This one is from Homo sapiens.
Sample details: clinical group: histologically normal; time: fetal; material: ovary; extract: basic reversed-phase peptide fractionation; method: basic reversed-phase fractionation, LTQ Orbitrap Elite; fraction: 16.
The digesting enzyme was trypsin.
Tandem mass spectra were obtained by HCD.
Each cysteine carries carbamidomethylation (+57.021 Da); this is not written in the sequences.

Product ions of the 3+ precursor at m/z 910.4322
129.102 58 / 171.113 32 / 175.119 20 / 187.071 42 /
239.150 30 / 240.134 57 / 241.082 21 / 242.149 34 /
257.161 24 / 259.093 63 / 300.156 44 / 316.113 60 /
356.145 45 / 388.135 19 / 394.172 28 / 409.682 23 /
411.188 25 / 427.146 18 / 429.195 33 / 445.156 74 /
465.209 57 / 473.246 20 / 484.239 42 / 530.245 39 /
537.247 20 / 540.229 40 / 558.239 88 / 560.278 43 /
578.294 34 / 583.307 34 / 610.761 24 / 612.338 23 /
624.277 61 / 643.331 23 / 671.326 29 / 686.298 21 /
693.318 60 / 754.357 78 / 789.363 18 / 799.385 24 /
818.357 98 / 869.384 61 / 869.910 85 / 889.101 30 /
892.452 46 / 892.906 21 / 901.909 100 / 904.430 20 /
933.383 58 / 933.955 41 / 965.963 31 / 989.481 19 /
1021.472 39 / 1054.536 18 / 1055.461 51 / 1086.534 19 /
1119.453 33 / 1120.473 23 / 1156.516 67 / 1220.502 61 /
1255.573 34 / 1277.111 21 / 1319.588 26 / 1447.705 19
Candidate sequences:
- IGEEEIQKPEEKVTWDGHSGSM(ox)AR (99%)
Modifications: oxidation on M22; Bond coverage: 15 of 23; Species: Homo sapiens; Precursor neutral mass: 2728.275 Da
Ions assigned: b2 (171.11), y1 (175.12), b3 (300.16), int(GEE) (316.11), int(PEE) (356.15), int(EEE) (388.14), y8 2+ (409.68), b4-H2O (411.19), b4 (429.20), int(GEEE) (445.16), y5-CH4SO (473.25), int(KPEE) (484.24), a5 (530.25), y5 (537.25), b5-H2O (540.23), b5 (558.24), y6-CH4SO (560.28), int(PEEKV) (583.31), y11 2+ (610.76), y6 (624.28), a6 (643.33), b6 (671.33), y8-CH4SO (754.36), b7 (799.39), y8 (818.36), y9-CH4SO (869.38), y16-CH4SO 2+ (869.91), precursor-CH4SO 3+ (889.10), y16-H2O 2+ (892.91), y16 2+ (901.91), precursor-H2O 3+ (904.43), y9 (933.38), y17-CH4SO 2+ (933.96), y17 2+ (965.96), y18-NH3 2+ (1021.47), y19-CH4SO 2+ (1054.54), y10-CH4SO (1055.46), y19 2+ (1086.53), y10 (1119.45), y11-CH4SO (1156.52), y11 (1220.50), y12-CH4SO (1255.57), y12 (1319.59)